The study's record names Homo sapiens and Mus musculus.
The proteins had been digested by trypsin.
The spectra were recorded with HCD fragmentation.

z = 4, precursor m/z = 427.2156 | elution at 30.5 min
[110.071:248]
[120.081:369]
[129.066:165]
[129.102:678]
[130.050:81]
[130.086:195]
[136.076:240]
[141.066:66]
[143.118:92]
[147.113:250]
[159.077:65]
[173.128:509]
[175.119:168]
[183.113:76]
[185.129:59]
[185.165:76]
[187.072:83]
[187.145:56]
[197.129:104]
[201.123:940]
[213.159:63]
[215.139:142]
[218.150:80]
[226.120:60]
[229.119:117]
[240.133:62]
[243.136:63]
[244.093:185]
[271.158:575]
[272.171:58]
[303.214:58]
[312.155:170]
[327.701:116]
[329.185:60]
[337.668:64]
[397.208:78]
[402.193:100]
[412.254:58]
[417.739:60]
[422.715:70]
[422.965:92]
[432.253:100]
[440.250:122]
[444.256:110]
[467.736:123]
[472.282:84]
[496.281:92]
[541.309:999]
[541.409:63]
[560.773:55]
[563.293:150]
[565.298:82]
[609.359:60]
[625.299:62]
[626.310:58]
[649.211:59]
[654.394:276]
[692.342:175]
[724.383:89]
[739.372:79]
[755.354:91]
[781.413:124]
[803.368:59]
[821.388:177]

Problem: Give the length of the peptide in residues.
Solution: Residue count: 14.

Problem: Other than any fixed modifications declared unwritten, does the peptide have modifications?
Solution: Nope.

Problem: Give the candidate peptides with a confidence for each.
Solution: QTKVEGELEEMERK
Estimated confidence: 99%
Next best: none close

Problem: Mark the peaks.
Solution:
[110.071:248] n/a
[120.081:369] n/a
[129.066:165] n/a
[129.102:678] y1-18
[130.050:81] n/a
[130.086:195] y1-17
[136.076:240] n/a
[141.066:66] n/a
[143.118:92] n/a
[147.113:250] y1
[159.077:65] n/a
[173.128:509] n/a
[175.119:168] n/a
[183.113:76] n/a
[185.129:59] n/a
[185.165:76] n/a
[187.072:83] n/a
[187.145:56] n/a
[197.129:104] n/a
[201.123:940] n/a
[213.159:63] n/a
[215.139:142] n/a
[218.150:80] n/a
[226.120:60] n/a
[229.119:117] n/a
[240.133:62] n/a
[243.136:63] n/a
[244.093:185] n/a
[271.158:575] n/a
[272.171:58] n/a
[303.214:58] y2
[312.155:170] y7^3+
[327.701:116] n/a
[329.185:60] n/a
[337.668:64] y5-18^2+
[397.208:78] n/a
[402.193:100] y6-18^2+
[412.254:58] n/a
[417.739:60] n/a
[422.715:70] parent-18^4+
[422.965:92] parent-17^4+
[432.253:100] y3
[440.250:122] b4-17
[444.256:110] n/a
[467.736:123] y7^2+
[472.282:84] n/a
[496.281:92] n/a
[541.309:999] n/a
[541.409:63] n/a
[560.773:55] y9^2+
[563.293:150] y4
[565.298:82] n/a
[609.359:60] n/a
[625.299:62] y10^2+
[626.310:58] b6-17
[649.211:59] n/a
[654.394:276] n/a
[692.342:175] y5
[724.383:89] n/a
[739.372:79] n/a
[755.354:91] b7-17
[781.413:124] n/a
[803.368:59] y6-18
[821.388:177] y6

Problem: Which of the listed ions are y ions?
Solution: y1, y2, y3, y4, y5, y6, y7, y9 and y10.

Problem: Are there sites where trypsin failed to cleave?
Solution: The count is 2, after K3 and R13.